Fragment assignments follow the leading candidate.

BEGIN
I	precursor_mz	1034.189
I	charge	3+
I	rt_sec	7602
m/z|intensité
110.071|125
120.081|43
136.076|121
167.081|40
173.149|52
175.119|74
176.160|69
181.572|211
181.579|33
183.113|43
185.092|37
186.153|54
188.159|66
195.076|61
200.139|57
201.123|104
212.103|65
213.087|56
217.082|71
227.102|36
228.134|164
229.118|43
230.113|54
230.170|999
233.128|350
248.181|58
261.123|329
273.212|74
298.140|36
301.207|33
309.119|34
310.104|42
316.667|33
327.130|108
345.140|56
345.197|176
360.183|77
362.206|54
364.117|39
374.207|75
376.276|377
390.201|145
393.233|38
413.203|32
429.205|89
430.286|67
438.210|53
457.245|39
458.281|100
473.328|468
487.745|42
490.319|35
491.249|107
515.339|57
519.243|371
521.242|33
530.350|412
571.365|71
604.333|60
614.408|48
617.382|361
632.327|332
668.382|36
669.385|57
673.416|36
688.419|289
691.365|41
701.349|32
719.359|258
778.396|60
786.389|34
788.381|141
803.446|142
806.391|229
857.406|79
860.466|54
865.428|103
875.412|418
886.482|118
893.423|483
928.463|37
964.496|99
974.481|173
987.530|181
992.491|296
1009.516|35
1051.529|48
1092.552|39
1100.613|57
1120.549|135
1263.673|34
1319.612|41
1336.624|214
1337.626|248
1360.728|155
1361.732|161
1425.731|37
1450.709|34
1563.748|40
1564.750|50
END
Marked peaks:
ion	m/z
y1 +K(tmt)	376.276
y2 +P	473.328
y3 +G	530.350
y4 +S	617.382
y5 +A	688.419
y6 +D	803.446
y8 +TM(ox)	1051.529
b1 +(tmt)-C(cam)	390.201
b2 +E	519.243
b3 +L	632.327
b4 +S	719.359
b5 +S	806.391
b6 +S	893.423
b7 +V	992.491
b8 +Q	1120.549
b10 +TD	1336.624
b12 +IN	1563.748
y7-CH4SO	886.482
y8-CH4SO	987.530
y9-CH4SO	1100.613
y10-CH4SO	1263.673
y11-CH4SO	1360.728
b4-H2O	701.349
b5-H2O	788.381
b6-H2O	875.412
b7-H2O	974.481
a1	362.206
a2	491.249
a3	604.333
a4	691.365
a5	778.396
a6	865.428
a7	964.496
a8	1092.552
int(LS-H2O)	183.113
int(VQ-CO)	200.139
int(LS)	201.123
int(QT-H2O)	212.103
int(TD)	217.082
int(VQ)	228.134
int(DI)	229.118
int(QT)	230.113
int(PY-CO)	233.128
int(PY)	261.123
int(QTD-H2O)	327.130
int(QTD)	345.140
int(TM(ox)D)	364.117
int(LPY)	374.207
immonium Y	136.076
cleaved tag	230.170
b10 13C	1337.626
y11-CH4SO 13C	1361.732
b12 13C	1564.750
Peptide call: (tmt)-C(cam)ELSSSVQTDINLPYLTM(ox)DASGPK(tmt) [99%]
Modifications: a TMT 6/10/11-plex tag on the N-terminus, carbamidomethylation on C1, oxidation on M18 and a TMT 6/10/11-plex tag on K24
Formula: C127[13C]8H220N30[15N]2O46S2
Calculated mass: 3099.5510 Da
Cleavages seen: 17 of 23
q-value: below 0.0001
Observed mass: 3099.545 Da

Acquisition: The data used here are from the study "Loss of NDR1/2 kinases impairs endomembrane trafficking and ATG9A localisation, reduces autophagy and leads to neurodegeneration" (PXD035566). Sample source (organism): Mus musculus. The sample: strain: C57BL/6J background; material: hippocampus; time: postnatal day 20; extract: total proteome (phospho-enrichment flow-through), high-pH reversed-phase fraction; tmt mix: 5 control and 5 Ndr1/2 double knockout hippocampi; fraction: high-pH fraction 4. Digestion protease: trypsin. Measured on Orbitrap Eclipse (HCD).